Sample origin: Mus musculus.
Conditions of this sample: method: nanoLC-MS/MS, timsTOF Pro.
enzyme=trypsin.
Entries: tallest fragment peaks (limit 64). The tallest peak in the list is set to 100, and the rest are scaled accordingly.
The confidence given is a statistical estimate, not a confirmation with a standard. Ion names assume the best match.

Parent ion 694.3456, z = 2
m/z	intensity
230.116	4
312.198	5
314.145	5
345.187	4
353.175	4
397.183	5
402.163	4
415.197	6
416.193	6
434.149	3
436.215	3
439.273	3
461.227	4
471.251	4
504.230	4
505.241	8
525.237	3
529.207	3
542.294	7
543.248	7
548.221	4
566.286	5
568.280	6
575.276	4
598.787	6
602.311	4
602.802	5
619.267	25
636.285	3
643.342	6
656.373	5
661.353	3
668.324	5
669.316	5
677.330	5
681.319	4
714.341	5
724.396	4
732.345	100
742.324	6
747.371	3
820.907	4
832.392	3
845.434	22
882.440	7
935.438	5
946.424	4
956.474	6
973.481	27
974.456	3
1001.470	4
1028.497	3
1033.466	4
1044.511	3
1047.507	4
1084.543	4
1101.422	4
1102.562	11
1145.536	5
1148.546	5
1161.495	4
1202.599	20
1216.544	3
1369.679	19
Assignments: 397.183 b4-H2O, 415.197 b4, 471.251 int TQQI, 525.237 b5-H2O, 543.248 b5, 619.267 y5, 714.341 y6-H2O, 732.345 y6, 845.434 y7, 956.474 y8-NH3, 973.481 y8, 1084.543 b10, 1202.599 y10
Best hit: [+57.0215]-GATQQILDEAER
Confidence: medium, 70%